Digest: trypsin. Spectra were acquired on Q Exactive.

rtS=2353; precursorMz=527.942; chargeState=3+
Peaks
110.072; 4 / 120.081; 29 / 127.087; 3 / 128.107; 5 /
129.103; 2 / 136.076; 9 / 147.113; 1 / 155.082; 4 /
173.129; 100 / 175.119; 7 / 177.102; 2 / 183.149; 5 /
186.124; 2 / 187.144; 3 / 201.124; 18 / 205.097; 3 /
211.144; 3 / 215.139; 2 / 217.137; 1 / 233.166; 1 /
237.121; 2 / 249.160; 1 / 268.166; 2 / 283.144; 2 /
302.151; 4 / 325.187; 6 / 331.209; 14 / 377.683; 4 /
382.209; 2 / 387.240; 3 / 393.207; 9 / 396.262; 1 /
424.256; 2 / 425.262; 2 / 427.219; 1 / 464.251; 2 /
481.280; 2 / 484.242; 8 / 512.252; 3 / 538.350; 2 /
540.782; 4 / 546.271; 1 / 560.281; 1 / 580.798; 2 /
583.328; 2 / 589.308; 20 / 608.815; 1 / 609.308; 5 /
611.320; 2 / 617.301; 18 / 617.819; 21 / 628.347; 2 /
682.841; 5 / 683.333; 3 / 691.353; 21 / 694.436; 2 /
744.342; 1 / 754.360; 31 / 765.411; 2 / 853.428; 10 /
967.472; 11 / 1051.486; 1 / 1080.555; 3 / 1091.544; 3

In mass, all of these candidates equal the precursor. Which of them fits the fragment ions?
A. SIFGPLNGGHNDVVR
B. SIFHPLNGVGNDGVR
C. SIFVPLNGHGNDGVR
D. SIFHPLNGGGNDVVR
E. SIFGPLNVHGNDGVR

Option E. Matched fragment ions of the b and y series: 11 for A, 7 for B, 9 for C, 4 for D and 16 for E.

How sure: 99%
Assigned peaks: Imm-H 110.072; Imm-F 120.081; GP-CO internal 127.087; GP internal 155.082; a2 173.129; y1 175.119; FG-CO internal 177.102; PL-CO internal 183.149; b2 201.124; FG internal 205.097; PL internal 211.144; GPL internal 268.166; FGP internal 302.151; PLN internal 325.187; y3 331.209; y7++ 377.683; GPLN internal 382.209; PLNV internal 424.256; y8++ 427.219; y9++ 484.242; y10++ 540.782; y5 560.281; y11-NH3++ 580.798; y11++ 589.308; y12-H2O++ 608.815; y12-NH3++ 609.308; y6 617.301; y12++ 617.819; y13-NH3++ 682.841; y13-NH3++ M+1 683.333; y13++ 691.353; y7 754.360; y8 853.428; y9 967.472; y10 1080.555